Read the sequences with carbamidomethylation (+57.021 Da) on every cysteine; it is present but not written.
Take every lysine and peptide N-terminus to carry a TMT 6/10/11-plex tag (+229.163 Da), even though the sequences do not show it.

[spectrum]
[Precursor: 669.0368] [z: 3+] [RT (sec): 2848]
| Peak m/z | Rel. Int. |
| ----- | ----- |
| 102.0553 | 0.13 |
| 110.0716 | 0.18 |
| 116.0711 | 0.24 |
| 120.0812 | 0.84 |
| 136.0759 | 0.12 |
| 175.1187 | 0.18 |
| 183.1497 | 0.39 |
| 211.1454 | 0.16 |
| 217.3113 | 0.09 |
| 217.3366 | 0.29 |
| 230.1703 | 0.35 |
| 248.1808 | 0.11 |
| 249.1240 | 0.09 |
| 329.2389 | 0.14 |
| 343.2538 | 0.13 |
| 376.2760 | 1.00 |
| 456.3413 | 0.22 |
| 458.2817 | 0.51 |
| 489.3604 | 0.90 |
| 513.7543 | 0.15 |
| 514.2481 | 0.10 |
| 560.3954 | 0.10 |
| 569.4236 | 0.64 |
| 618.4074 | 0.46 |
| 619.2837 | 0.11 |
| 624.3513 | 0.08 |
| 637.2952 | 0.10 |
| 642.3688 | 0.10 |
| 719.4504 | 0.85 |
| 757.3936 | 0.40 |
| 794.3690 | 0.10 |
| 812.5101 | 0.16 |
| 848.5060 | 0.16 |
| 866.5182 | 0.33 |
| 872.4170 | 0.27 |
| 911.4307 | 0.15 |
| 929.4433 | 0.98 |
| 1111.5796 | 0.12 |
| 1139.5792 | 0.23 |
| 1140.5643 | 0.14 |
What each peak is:
- imm(E), 102.0553
- imm(F), 120.0812
- int PL-CO, 183.1497
- int PL, 211.1454
- intact tag, 230.1703
- int FT, 249.1240
- b1, 329.2389
- y1, 376.2760
- b2, 458.2817
- y2, 489.3604
- y3, 618.4074
- b4-H2O, 624.3513
- b4, 642.3688
- y4, 719.4504
- b5, 757.3936
- y5-H2O, 848.5060
- y5, 866.5182
- b6, 872.4170
- b7-H2O, 911.4307
- b7, 929.4433
- a9, 1111.5796
- b9, 1139.5792
Candidate peptides:
  VEPSDN[Deamidated]GPLFTELK (confidence 0.99)
Modified residues: deamidation on N6; Chemical formula: C85[13C]8H147N17[15N]2O29; Matched intensity: 73%; Precursor neutral mass: 2004.089 Da

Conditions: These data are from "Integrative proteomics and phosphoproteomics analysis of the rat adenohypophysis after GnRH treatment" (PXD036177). The sample was obtained from Rattus norvegicus. Conditions of this sample: material: adenohypophysis; multiplexed conditions: negative control and GnRH (gonadorelin) treated. The peptides come from proteins digested with trypsin. Spectra were acquired by HCD fragmentation; the instrument was Q Exactive HF.